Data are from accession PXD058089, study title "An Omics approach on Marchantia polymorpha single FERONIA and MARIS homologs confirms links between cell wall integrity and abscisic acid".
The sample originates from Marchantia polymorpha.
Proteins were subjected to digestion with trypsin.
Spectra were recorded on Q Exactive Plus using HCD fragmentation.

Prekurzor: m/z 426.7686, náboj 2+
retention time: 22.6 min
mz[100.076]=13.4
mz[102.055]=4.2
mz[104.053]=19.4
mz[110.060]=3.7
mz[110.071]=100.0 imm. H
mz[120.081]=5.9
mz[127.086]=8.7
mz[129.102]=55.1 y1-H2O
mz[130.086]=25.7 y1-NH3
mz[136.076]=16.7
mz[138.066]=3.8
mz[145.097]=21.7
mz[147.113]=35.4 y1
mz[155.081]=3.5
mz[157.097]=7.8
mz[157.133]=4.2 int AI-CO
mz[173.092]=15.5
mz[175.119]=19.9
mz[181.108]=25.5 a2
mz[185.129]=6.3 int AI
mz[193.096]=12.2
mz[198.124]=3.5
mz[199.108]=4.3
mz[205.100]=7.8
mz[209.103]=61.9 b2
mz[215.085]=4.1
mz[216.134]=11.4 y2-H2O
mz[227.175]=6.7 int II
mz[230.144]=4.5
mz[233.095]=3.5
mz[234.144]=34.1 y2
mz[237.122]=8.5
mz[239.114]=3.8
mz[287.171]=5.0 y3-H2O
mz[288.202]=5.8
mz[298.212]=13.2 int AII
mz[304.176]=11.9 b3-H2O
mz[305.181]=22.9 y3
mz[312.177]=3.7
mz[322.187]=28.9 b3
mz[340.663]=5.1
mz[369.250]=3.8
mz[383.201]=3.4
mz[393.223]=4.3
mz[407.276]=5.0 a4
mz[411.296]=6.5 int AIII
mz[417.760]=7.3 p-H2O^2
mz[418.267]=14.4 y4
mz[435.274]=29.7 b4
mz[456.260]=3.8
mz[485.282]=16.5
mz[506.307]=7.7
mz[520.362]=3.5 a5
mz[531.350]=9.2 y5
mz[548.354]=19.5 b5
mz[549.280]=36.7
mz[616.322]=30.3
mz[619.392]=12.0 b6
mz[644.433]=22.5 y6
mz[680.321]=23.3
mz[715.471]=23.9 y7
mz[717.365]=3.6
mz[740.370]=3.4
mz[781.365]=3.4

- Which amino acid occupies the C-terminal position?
  Lysine, symbol K.

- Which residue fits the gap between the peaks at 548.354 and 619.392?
  Gap 71.038: alanine (A), residue mass 71.037.

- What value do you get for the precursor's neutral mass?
  By the relation M = (m/z − 1.00728) × 2, M is 851.523 Da.

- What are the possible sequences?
  HAIIIASK 0.99